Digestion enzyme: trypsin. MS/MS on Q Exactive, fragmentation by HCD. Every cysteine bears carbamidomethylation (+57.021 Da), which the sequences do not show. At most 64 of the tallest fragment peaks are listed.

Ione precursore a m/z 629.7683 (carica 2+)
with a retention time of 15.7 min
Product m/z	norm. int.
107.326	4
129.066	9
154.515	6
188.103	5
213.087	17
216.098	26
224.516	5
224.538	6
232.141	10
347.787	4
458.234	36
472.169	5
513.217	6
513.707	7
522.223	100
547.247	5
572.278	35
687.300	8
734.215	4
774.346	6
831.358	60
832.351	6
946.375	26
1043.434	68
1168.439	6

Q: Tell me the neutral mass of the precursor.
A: Subtract 1.00728 from the m/z and multiply the result by 2: 1257.522 Da.

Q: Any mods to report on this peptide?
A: The answer is no.

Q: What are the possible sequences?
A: TNPDGSDNPEGR, 0.99

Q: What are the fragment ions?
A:
188.103  a2
213.087  internal-PD
216.098  b2
232.141  y2
458.234  y4
472.169  internal-PDGSD
513.217  y10-H2O++
513.707  y10-NH3++
522.223  y10++
572.278  y5
687.300  y6
774.346  y7
831.358  y8
946.375  y9
1043.434  y10